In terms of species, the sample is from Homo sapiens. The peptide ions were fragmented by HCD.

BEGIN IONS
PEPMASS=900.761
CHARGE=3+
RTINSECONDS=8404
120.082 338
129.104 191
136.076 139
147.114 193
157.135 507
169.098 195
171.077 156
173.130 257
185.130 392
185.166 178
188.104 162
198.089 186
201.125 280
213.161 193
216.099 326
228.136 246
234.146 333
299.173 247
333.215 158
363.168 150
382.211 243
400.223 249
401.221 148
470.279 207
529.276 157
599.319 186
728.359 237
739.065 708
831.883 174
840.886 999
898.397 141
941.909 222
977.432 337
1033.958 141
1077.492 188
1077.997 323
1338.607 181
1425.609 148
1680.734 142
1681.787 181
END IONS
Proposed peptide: ALNTFSIASDPASSSSC(cam)YLEEHVSK
Estimated confidence: 0.99
Modifications: carbamidomethylation on C17 | Calculated mass: 2699.2385 Da | Explained intensity: 80% | Source protein: Cytochrome P450 1A2 (CYP1A2, P05177) | Position in protein: 143-167 | Taxon: Homo sapiens | Measured neutral mass: 2699.261 Da | Order taken from the database: A1-L2, S6-I7, P11-S14, S15-L19
Annotation: 147.114 y1, 234.146 y2, 333.215 y3, 470.279 y4, 599.319 y5, 728.359 y6, 1338.607 y11, 840.886 y15²⁺, 898.397 y16²⁺, 941.909 y17²⁺, 977.432 y18²⁺, 1077.492 y20²⁺, 185.130 b2, 299.173 b3, 400.223 b4, 129.104 y1-H2O, 831.883 y15-H2O²⁺, 382.211 b4-H2O, 529.276 b5-H2O, 157.135 a2, 169.098 int(PA), 173.130 int(SI-CO), 188.104 int(NT-CO), 198.089 int(NT-H2O), 201.125 int(SI), 216.099 int(NT), 228.136 int(LN), 363.168 int(NTF), 120.082 F immonium, 136.076 Y immonium, 1077.997 y20²⁺ 13C